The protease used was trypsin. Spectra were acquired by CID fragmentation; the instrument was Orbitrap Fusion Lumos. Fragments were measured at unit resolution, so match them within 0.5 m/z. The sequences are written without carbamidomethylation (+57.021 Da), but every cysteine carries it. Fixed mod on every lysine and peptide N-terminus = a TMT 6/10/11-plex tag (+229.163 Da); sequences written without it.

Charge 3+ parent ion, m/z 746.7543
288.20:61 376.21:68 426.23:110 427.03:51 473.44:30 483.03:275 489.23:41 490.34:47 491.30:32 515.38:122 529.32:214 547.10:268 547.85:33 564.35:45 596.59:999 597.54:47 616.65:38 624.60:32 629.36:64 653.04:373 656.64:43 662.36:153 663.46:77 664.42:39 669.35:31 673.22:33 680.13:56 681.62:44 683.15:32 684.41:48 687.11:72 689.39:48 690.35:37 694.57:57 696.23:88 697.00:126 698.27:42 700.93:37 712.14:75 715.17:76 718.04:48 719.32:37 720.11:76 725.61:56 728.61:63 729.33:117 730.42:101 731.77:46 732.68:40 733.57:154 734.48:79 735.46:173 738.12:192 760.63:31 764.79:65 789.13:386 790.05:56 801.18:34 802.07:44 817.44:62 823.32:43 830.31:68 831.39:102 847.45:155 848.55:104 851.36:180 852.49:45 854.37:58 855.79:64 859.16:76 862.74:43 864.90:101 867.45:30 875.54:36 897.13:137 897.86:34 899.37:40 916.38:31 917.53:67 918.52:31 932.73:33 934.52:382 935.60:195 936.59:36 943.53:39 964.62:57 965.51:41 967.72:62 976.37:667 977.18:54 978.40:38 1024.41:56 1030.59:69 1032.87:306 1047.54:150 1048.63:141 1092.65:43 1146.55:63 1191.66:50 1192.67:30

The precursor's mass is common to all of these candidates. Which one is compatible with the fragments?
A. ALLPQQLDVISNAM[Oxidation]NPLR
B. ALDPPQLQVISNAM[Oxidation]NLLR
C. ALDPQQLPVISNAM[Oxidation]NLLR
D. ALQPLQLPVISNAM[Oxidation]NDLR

Select B (ALDPPQLQVISNAM[Oxidation]NLLR).

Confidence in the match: confident, 99%
What each peak is: 288.20 (y2), 426.23 (b6++), 483.03 (b7++), 515.38 (y4), 529.32 (b3), 596.59 (b9++), 653.04 (b10++), 662.36 (y5), 663.46 (y5 isotope), 696.23 (b11++), 733.57 (y6), 734.48 (y6 isotope), 789.13 (b13++), 847.45 (y7), 848.55 (y7 isotope), 851.36 (b6), 852.49 (b6 isotope), 934.52 (y8), 935.60 (y8 isotope), 964.62 (b7), 965.51 (b7 isotope), 976.37 (b16++), 1032.87 (b17++), 1047.54 (y9), 1092.65 (b8), 1146.55 (y10), 1191.66 (b9), 1192.67 (b9 isotope)